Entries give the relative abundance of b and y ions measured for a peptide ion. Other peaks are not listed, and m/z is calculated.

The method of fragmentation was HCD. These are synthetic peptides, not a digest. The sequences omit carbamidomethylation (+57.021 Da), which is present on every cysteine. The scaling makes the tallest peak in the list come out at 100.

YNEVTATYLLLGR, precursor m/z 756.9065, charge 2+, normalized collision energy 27
Mz 175.12 Int 2 [y1]
Mz 232.14 Int 13 [y2]
Mz 278.11 Int 43 [b2]
Mz 345.22 Int 12 [y3]
Mz 407.16 Int 58 [b3]
Mz 458.31 Int 12 [y4]
Mz 506.22 Int 13 [b4]
Mz 571.39 Int 11 [y5]
Mz 607.27 Int 3 [b5]
Mz 678.31 Int 2 [b6]
Mz 734.46 Int 18 [y6]
Mz 779.36 Int 1 [b7]
Mz 835.50 Int 32 [y7]
Mz 906.54 Int 34 [y8]
Mz 1007.59 Int 100 [y9]
Mz 1106.66 Int 30 [y10]
Mz 1235.70 Int 24 [y11]
Mz 1349.74 Int 2 [y12]

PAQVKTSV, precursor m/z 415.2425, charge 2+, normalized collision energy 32
Mz 118.09 Int 23 [y1]
Mz 169.10 Int 87 [b2]
Mz 205.12 Int 49 [y2]
Mz 297.16 Int 100 [b3]
Mz 306.17 Int 13 [y3]
Mz 313.19 Int 7 [b6^2]
Mz 356.70 Int 12 [b7^2]
Mz 396.22 Int 34 [b4]
Mz 434.26 Int 87 [y4]
Mz 524.32 Int 5 [b5]
Mz 533.33 Int 49 [y5]
Mz 625.37 Int 10 [b6]
Mz 661.39 Int 29 [y6]
Mz 712.40 Int 4 [b7]
Mz 732.43 Int 67 [y7]

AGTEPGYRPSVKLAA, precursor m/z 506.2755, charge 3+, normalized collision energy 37
Mz 129.07 Int 39 [b2]
Mz 161.09 Int 57 [y2]
Mz 230.11 Int 57 [b3]
Mz 274.18 Int 17 [y3]
Mz 343.22 Int 1 [y7^2]
Mz 359.16 Int 5 [b4]
Mz 402.27 Int 19 [y4]
Mz 421.27 Int 4 [y8^2]
Mz 502.80 Int 4 [y9^2]
Mz 531.31 Int 32 [y10^2]
Mz 579.84 Int 100 [y11^2]
Mz 644.36 Int 4 [y12^2]
Mz 678.87 Int 7 [b13^2]
Mz 685.42 Int 7 [y7]
Mz 694.88 Int 3 [y13^2]
Mz 714.39 Int 3 [b14^2]
Mz 723.39 Int 4 [y14^2]
Mz 1061.61 Int 8 [y10]
Mz 1158.66 Int 20 [y11]

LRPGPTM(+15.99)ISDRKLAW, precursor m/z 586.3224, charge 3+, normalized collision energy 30
Mz 205.10 Int 100 [y1]
Mz 270.19 Int 44 [b2]
Mz 276.13 Int 67 [y2]
Mz 337.21 Int 33 [y5^2]
Mz 385.20 Int 33 [b7^2]
Mz 622.37 Int 22 [b6]
Mz 684.87 Int 33 [b12^2]
Mz 741.42 Int 44 [b13^2]
Mz 744.39 Int 56 [y13^2]
Mz 769.40 Int 22 [b7]
Mz 776.94 Int 89 [b14^2]
Mz 875.47 Int 44 [y7]
Mz 988.56 Int 22 [y8]

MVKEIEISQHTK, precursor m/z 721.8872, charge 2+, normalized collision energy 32
Mz 147.11 Int 8 [y1]
Mz 231.12 Int 19 [b2]
Mz 248.16 Int 20 [y2]
Mz 359.21 Int 11 [b3]
Mz 385.22 Int 36 [y3]
Mz 488.25 Int 55 [b4]
Mz 513.28 Int 7 [y4]
Mz 542.79 Int 6 [y9^2]
Mz 598.31 Int 26 [b10^2]
Mz 600.31 Int 45 [y5]
Mz 601.34 Int 17 [b5]
Mz 606.83 Int 100 [y10^2]
Mz 648.83 Int 6 [b11^2]
Mz 656.37 Int 14 [y11^2]
Mz 713.39 Int 44 [y6]
Mz 730.38 Int 11 [b6]
Mz 842.44 Int 57 [y7]
Mz 843.46 Int 23 [b7]
Mz 955.52 Int 67 [y8]
Mz 1058.56 Int 4 [b9]
Mz 1084.56 Int 73 [y9]
Mz 1195.61 Int 8 [b10]
Mz 1212.66 Int 38 [y10]
Mz 1311.73 Int 3 [y11]